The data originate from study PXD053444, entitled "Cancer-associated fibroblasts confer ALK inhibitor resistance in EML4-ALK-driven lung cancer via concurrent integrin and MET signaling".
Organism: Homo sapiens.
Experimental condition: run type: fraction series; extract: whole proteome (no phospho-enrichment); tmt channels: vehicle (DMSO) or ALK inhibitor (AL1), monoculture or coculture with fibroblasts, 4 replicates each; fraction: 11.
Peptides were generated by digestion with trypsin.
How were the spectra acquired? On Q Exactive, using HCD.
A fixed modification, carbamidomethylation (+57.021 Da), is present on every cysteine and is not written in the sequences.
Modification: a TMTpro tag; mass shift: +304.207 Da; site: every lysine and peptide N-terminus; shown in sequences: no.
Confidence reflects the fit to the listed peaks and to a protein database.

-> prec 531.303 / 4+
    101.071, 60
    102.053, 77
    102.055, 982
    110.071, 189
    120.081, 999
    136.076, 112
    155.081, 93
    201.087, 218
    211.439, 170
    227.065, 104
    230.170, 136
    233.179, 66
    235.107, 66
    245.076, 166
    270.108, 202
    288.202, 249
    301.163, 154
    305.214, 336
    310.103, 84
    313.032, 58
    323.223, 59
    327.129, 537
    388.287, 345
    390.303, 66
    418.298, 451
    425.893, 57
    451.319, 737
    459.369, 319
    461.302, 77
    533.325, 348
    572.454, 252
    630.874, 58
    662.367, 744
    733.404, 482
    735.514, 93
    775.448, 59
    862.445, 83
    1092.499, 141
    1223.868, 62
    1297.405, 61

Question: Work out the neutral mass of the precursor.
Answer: It comes to 2121.183 Da, via (m/z − 1.00728) × 4.

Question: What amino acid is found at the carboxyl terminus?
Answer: Lysine, symbol K.

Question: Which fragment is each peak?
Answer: Imm-E 102.055, Imm-F 120.081, int EA 201.087, int DE-H2O 227.065, int DE 245.076, intact tag 305.214, a1 390.303, b1 418.298, y1 451.319, b2 533.325, y5++ 630.874, b3 662.367, b4 733.404, b5 862.445, b7 1092.499

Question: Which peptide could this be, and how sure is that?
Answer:
1. LDEAEDDFKK, probability 0.99